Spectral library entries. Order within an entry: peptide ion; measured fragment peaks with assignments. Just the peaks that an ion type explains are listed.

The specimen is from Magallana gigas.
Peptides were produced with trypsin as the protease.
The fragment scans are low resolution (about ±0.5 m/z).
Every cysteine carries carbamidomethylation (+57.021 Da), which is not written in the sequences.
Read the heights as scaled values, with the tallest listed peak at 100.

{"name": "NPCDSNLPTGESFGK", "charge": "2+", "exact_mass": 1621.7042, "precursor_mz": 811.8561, "mass_to_charge": [438.29,487.20,574.23,624.34,670.29,671.25,688.34,697.50,706.51,755.09,784.32,785.36,801.35,802.73,822.45,823.41,935.45,936.50,1049.54,1136.57,1137.55,1185.51,1251.58,1252.60,1411.59], "I": [14,6,5,11,5,7,8,9,21,72,31,16,46,58,100,38,14,10,8,14,10,8,15,12,4], "label": ["y4","b4","b5","y6","b6-H2O","b6-NH3","b6","y13-H2O^2+","y13^2+","y14^2+","b7-NH3","b7-NH3 isotope","b7","p-H2O^2+","y8","y8 isotope","y9","y9 isotope","y10","y11","y11 isotope","b11","y12","y12 isotope","y13"]}
How sure: secure, 99%

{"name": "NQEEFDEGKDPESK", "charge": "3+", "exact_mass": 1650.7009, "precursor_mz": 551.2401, "mass_to_charge": [243.19,460.32,502.51,576.44,596.90,641.03,705.55], "I": [8,16,11,14,19,29,100], "label": ["b2","y4","y9^2+","y10^2+","b10^2+","y11^2+","y12^2+"]}
How sure: secure, 99%